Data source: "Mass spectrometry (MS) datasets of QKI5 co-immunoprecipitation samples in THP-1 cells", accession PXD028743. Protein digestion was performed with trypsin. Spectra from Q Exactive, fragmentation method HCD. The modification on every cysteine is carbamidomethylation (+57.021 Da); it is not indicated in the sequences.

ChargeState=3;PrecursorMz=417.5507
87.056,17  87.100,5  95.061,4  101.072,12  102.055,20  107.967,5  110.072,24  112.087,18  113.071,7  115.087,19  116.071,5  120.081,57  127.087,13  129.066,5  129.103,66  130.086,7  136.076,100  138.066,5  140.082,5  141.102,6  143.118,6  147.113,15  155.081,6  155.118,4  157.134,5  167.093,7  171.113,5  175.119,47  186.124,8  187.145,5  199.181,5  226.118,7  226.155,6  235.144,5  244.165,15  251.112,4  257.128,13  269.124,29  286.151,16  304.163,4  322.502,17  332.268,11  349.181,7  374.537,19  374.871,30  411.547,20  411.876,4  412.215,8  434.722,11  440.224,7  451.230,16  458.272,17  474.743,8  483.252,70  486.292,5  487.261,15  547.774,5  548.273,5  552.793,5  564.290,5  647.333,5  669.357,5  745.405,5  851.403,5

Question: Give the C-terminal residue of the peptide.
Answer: R = arginine.

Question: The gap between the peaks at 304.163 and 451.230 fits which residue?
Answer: Difference 147.067, in line with phenylalanine (F) (residue mass 147.068).

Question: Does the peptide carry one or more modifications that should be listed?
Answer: No reportable modification.

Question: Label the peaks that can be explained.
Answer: 175.119 (y1 +R), 304.163 (y2 +E), 451.230 (y3 +F), 226.118 (y3^2+), 434.722 (y7^2+), 483.252 (y8^2+ +P), 322.502 (y8^3+), 374.537 (y9^3+ +R), 286.151 (b2 +ER), 440.224 (b4 +PG), 647.333 (y5-NH3), 474.743 (y8-NH3^2+), 552.793 (y9-NH3^2+), 269.124 (b2-NH3), 102.055 (a1), 411.547 (parent-H2O^3+), 411.876 (parent-NH3^3+), 112.087 (imm(R-NH3)), 120.081 (imm(F))

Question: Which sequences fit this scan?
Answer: ERPGFGRFER, 0.99